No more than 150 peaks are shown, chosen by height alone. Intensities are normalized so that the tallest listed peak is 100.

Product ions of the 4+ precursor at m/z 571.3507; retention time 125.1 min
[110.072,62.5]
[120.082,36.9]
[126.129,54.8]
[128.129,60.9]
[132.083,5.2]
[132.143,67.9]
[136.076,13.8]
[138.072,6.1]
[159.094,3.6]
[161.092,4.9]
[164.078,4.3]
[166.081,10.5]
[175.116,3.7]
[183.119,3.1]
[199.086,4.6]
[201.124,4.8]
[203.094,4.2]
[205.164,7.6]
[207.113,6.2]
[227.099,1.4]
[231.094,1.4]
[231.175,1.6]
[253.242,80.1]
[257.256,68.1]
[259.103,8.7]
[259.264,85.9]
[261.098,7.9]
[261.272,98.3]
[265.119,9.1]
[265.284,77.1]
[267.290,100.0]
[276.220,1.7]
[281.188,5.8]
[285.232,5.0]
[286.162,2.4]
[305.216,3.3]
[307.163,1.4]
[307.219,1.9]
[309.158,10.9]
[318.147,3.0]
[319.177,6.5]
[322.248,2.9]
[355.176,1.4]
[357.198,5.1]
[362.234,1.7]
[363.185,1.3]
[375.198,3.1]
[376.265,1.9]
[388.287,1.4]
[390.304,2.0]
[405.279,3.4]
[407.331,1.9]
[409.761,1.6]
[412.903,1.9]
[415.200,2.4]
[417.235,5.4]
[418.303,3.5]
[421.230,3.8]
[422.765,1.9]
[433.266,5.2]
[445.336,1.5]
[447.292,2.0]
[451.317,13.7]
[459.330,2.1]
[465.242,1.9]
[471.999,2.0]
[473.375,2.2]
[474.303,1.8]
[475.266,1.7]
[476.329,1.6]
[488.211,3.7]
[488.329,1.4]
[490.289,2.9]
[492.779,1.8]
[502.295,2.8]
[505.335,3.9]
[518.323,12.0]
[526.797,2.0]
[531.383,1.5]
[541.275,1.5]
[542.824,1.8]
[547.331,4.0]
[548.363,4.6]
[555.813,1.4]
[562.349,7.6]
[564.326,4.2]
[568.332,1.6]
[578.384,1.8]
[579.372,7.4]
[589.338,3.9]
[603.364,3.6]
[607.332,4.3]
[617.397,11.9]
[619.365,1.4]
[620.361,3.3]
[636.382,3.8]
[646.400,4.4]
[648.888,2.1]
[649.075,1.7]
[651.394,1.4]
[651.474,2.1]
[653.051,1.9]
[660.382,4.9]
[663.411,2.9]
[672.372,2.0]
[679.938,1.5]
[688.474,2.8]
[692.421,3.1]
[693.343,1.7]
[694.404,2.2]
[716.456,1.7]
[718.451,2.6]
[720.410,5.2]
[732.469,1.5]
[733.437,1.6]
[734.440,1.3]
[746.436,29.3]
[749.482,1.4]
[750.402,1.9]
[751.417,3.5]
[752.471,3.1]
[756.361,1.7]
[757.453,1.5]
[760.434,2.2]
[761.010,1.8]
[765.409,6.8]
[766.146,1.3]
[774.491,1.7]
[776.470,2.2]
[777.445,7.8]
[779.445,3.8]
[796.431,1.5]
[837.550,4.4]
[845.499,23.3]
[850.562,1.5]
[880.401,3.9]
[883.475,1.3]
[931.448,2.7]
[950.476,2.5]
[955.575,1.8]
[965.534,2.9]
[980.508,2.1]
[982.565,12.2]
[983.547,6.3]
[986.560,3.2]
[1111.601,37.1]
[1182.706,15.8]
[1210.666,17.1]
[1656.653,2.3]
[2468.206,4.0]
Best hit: [+304.2071]-AAAVEVHEVLLPGLQK[+304.2071] (99%)
Modified residues: a TMTpro tag on the N-terminus and a TMTpro tag on K16
Error: +3.6 ppm
Cleavages seen: 12 of 15
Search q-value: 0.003
Residues whose order the peaks leave open: L10-P12, G13-L14
Assignments: 451.317 y1+, 579.372 y2+, 749.482 y4+, 636.382 y15+++, 447.292 b2+, 518.323 b3+, 617.397 b4+, 746.436 b5+, 845.499 b6+, 982.565 b7+, 1111.601 b8+, 1210.666 b9+, 562.349 y2-NH3+, 465.242 internal VEVH, 110.072 Imm-H, 126.129 reporter ion, 128.129 reporter ion, 132.143 reporter ion

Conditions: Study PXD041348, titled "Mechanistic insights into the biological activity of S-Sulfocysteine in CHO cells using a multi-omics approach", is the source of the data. organism=Cricetulus griseus. Sample details: run type: fraction series; strain: CHO-K1 GS; material: cells; extract: tryptic peptides, high pH reversed-phase fraction; fraction: fraction 3. Digest: trypsin. Spectra from timsTOF Pro.